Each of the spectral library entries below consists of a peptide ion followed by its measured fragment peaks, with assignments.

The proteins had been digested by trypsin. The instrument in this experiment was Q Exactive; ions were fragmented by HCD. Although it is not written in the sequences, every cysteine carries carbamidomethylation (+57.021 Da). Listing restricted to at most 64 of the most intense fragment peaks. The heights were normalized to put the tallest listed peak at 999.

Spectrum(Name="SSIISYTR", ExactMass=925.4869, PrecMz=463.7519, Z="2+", peaks=[
    (69.0705, 22),
    (70.0657, 80),
    (71.0385, 12),
    (72.0814, 75),
    (74.0606, 16, "immonium T"),
    (84.0448, 20),
    (84.0813, 43),
    (86.0969, 999, "immonium L/I"),
    (87.0558, 20),
    (102.0553, 35),
    (110.0715, 34),
    (120.0808, 36),
    (129.0659, 30),
    (129.1023, 36),
    (130.0862, 18),
    (136.0755, 40, "immonium Y"),
    (147.0762, 75, "a(2)"),
    (147.1125, 26),
    (157.0605, 17, "b(2)-H2O"),
    (157.1334, 47),
    (158.0922, 16, "y(1)-NH3"),
    (159.0915, 19),
    (173.1283, 41, "int(SI-CO)"),
    (175.0712, 70, "b(2)"),
    (175.1188, 61, "y(1)"),
    (185.1646, 23),
    (187.1438, 21),
    (199.1803, 69, "int(II-CO)"),
    (201.1231, 30, "int(SI)"),
    (204.1339, 14),
    (227.1749, 15, "int(II)"),
    (242.1493, 14),
    (259.1396, 34, "y(2)-NH3"),
    (270.1445, 133, "b(3)-H2O"),
    (276.1668, 14, "y(2)"),
    (288.1551, 39, "b(3)"),
    (291.1649, 17),
    (439.2293, 33, "y(3)"),
    (526.2617, 272, "y(4)"),
    (612.1499, 11),
    (621.3349, 15, "y(5)-H2O"),
    (639.3452, 258, "y(5)"),
    (740.2451, 29),
    (752.4289, 57, "y(6)")
])
Estimated probability: 0.99

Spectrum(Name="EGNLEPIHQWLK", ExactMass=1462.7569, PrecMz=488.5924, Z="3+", peaks=[
    (102.0551, 298, "a(1)"),
    (104.0530, 189),
    (110.0714, 360, "immonium H"),
    (120.0807, 258),
    (127.0500, 70),
    (129.1021, 487, "y(1)-H2O"),
    (130.0649, 147),
    (130.0861, 399, "y(1)-NH3"),
    (141.0656, 229),
    (147.1125, 569, "y(1)"),
    (159.0761, 63, "a(2)"),
    (159.0912, 147, "immonium W"),
    (169.0604, 606, "b(2)-H2O"),
    (172.0713, 165, "int(GN)"),
    (175.1187, 111),
    (181.0967, 67),
    (183.1125, 223),
    (183.1488, 436, "int(PI-CO)"),
    (187.0711, 72, "b(2)"),
    (200.1389, 169, "int(NL-CO)"),
    (207.1124, 172),
    (209.0917, 71),
    (211.1069, 59),
    (211.1436, 139, "int(PI)"),
    (214.1544, 93),
    (215.1386, 210, "int(LE-CO)"),
    (220.0713, 91),
    (228.1338, 87, "int(NL)"),
    (238.0815, 141),
    (240.1336, 170),
    (243.1334, 139, "int(LE)"),
    (260.1962, 163, "y(2)"),
    (266.1239, 138, "int(HQ)"),
    (276.1660, 199),
    (279.1449, 59),
    (283.1029, 999, "b(3)-H2O"),
    (348.2024, 83, "int(PIH)"),
    (351.1654, 408),
    (356.1996, 330, "y(5)²⁺"),
    (368.1920, 117),
    (373.1917, 71),
    (396.1866, 116, "b(4)-H2O"),
    (412.7415, 83, "y(6)²⁺"),
    (446.2752, 135, "y(3)"),
    (452.2029, 76, "int(HQW)"),
    (459.2332, 79),
    (461.2679, 718, "y(7)²⁺"),
    (476.2609, 124, "int(PIHQ)"),
    (480.2082, 80),
    (516.7839, 529, "y(8)-H2O²⁺"),
    (557.3045, 69, "y(4)-NH3"),
    (565.2853, 83, "int(IHQW)"),
    (574.3335, 191, "y(4)"),
    (587.2868, 74),
    (612.2944, 120),
    (612.7957, 225),
    (613.2971, 325),
    (662.3390, 91, "int(PIHQW)"),
    (711.3917, 466, "y(5)"),
    (734.3817, 59),
    (773.3707, 78),
    (775.4252, 88, "int(PIHQWL)"),
    (824.4753, 107, "y(6)"),
    (921.5269, 237, "y(7)")
])
Estimated probability: 0.99

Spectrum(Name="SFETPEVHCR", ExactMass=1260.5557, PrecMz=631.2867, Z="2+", peaks=[
    (87.0557, 50),
    (88.5971, 31),
    (101.0712, 43),
    (102.0552, 98, "immonium E"),
    (110.0715, 163, "immonium H"),
    (115.0868, 34),
    (117.1024, 90),
    (120.0809, 179, "immonium F"),
    (129.1023, 523),
    (130.0863, 105),
    (136.0756, 122),
    (143.1178, 35),
    (147.1127, 153),
    (157.1334, 41),
    (162.0914, 35),
    (169.1335, 30),
    (173.1284, 43),
    (175.1188, 176, "y(1)"),
    (185.0919, 70),
    (185.1286, 30),
    (185.1647, 146),
    (197.1283, 71),
    (199.1076, 50, "int(TP)"),
    (200.1392, 32),
    (201.1231, 38),
    (203.1024, 34, "int(ET-CO)"),
    (207.1126, 999, "a(2)"),
    (213.0869, 114, "int(ET-H2O)"),
    (213.1596, 45),
    (214.1546, 60),
    (226.1184, 79),
    (227.1024, 82, "int(PE)"),
    (231.0973, 65, "int(ET)"),
    (232.1113, 32),
    (235.1075, 479, "b(2)"),
    (239.1135, 40),
    (242.1496, 45),
    (248.1602, 37),
    (260.1064, 54),
    (277.1180, 36, "int(FE)"),
    (335.1492, 67, "y(2)"),
    (364.1501, 156, "b(3)"),
    (399.1893, 246, "y(6)²⁺"),
    (449.7137, 84, "y(7)²⁺"),
    (465.1978, 42, "b(4)"),
    (472.2083, 121, "y(3)"),
    (496.2251, 48),
    (505.2303, 35, "y(8)-H2O²⁺"),
    (516.7895, 38),
    (529.2964, 31),
    (571.2773, 120, "y(4)"),
    (599.3120, 38),
    (609.9585, 50),
    (610.2924, 41),
    (700.3177, 70, "y(5)"),
    (780.3453, 41, "y(6)-NH3"),
    (797.3715, 703, "y(6)"),
    (816.8938, 68),
    (820.3798, 72),
    (854.3923, 37),
    (898.4189, 151, "y(7)"),
    (1009.4545, 48, "y(8)-H2O"),
    (1027.4614, 156, "y(8)"),
    (1150.6570, 34)
])
Estimated probability: 0.99

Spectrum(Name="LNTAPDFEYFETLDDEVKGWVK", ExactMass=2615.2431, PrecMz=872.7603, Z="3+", peaks=[
    (183.1128, 284),
    (183.1493, 249),
    (185.0921, 111, "int(PD-CO)"),
    (198.0874, 220, "int(NT-H2O)"),
    (200.1394, 181, "a(2)"),
    (211.1077, 276, "b(2)-NH3"),
    (211.1440, 157),
    (213.0870, 599, "int(PD)"),
    (214.1186, 106),
    (216.0979, 266, "int(NT)"),
    (228.1343, 999, "b(2)"),
    (246.1812, 156, "y(2)"),
    (269.1243, 126),
    (277.1183, 248, "int(FE)"),
    (285.1556, 186),
    (294.1447, 120),
    (297.1195, 136),
    (311.1714, 881, "b(3)-H2O"),
    (325.1871, 502),
    (329.1820, 610, "b(3)"),
    (354.2133, 137),
    (355.1974, 116),
    (360.1554, 383, "int(PDF)"),
    (364.1983, 105),
    (373.2081, 112),
    (382.2086, 276, "b(4)-H2O"),
    (396.2606, 136),
    (424.2554, 346),
    (440.1824, 151, "int(FEY)"),
    (461.2034, 137),
    (489.1986, 546, "int(PDFE)"),
    (489.2824, 356, "y(4)"),
    (523.3242, 105),
    (534.7780, 111),
    (570.2968, 163),
    (599.3170, 156),
    (617.3768, 261, "y(5)"),
    (624.2662, 176),
    (638.3520, 132),
    (652.2610, 255, "int(PDFEY)"),
    (662.2921, 197),
    (775.3764, 122),
    (841.4207, 312),
    (845.4901, 108, "y(7)"),
    (940.4890, 368),
    (960.5156, 183, "y(8)"),
    (984.0181, 155),
    (1003.4852, 253),
    (1055.5487, 123),
    (1068.5493, 165),
    (1075.5421, 329, "y(9)"),
    (1109.0234, 314, "y(18)²⁺"),
    (1139.5857, 272),
    (1188.6273, 203, "y(10)"),
    (1216.6014, 142),
    (1289.6747, 379, "y(11)"),
    (1296.6917, 125),
    (1380.7148, 116),
    (1418.7167, 288, "y(12)"),
    (1444.7135, 182),
    (1543.7787, 178),
    (1565.7855, 375, "y(13)"),
    (1728.8484, 207, "y(14)"),
    (1729.8531, 246, "y(14) isotope")
])
Estimated probability: 0.99

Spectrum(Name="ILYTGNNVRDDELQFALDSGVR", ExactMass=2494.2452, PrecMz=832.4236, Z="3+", peaks=[
    (175.1186, 122, "y(1)"),
    (180.1015, 57),
    (192.1015, 35),
    (199.1801, 585, "a(2)"),
    (203.1210, 29),
    (207.1124, 28),
    (214.0859, 38),
    (227.1749, 389, "b(2)"),
    (231.1126, 25),
    (237.1229, 48, "int(YT-CO)"),
    (242.1494, 31, "int(LQ)"),
    (249.1591, 45, "int(LY-CO)"),
    (261.1263, 24),
    (265.1176, 66, "int(YT)"),
    (277.1538, 29, "int(LY)"),
    (331.2083, 33, "y(3)"),
    (345.2163, 33),
    (390.2383, 41, "b(3)"),
    (418.2399, 547, "y(4)"),
    (487.7557, 31, "y(9)-H2O²⁺"),
    (516.2415, 24, "y(5)-NH3"),
    (533.2670, 153, "y(5)"),
    (582.7481, 23),
    (646.3508, 179, "y(6)"),
    (695.8309, 27, "b(12)²⁺"),
    (703.3228, 25),
    (710.3083, 25),
    (717.3875, 270, "y(7)"),
    (771.3376, 25),
    (810.9018, 31, "y(14)²⁺"),
    (811.4037, 35, "y(14)²⁺ isotope"),
    (820.4302, 74),
    (860.4363, 23, "y(15)²⁺"),
    (864.4556, 331, "y(8)"),
    (872.3849, 32),
    (917.9587, 32),
    (974.4838, 51, "y(17)²⁺"),
    (992.5156, 117, "y(9)"),
    (994.4870, 30),
    (1001.4222, 36),
    (1002.9888, 237, "y(18)²⁺"),
    (1035.4486, 51),
    (1045.0037, 59, "y(19)-NH3²⁺"),
    (1053.5128, 400, "y(19)²⁺"),
    (1105.6044, 40, "y(10)"),
    (1114.5126, 28),
    (1126.0388, 60, "y(20)-H2O²⁺"),
    (1126.5382, 129, "y(20)-NH3²⁺"),
    (1135.0447, 629, "y(20)²⁺"),
    (1135.5453, 999, "y(20)²⁺ isotope"),
    (1141.5140, 31),
    (1164.4883, 67),
    (1183.0789, 24, "y(21)-NH3²⁺"),
    (1191.5872, 132, "y(21)²⁺"),
    (1234.6426, 56, "y(11)"),
    (1242.5708, 36),
    (1277.5736, 50),
    (1349.6688, 26, "y(12)"),
    (1390.6583, 65, "b(12)"),
    (1405.6321, 50),
    (1465.6993, 24),
    (1503.7439, 47, "b(13)"),
    (1688.7817, 29),
    (1851.8485, 68)
])
Estimated probability: 0.99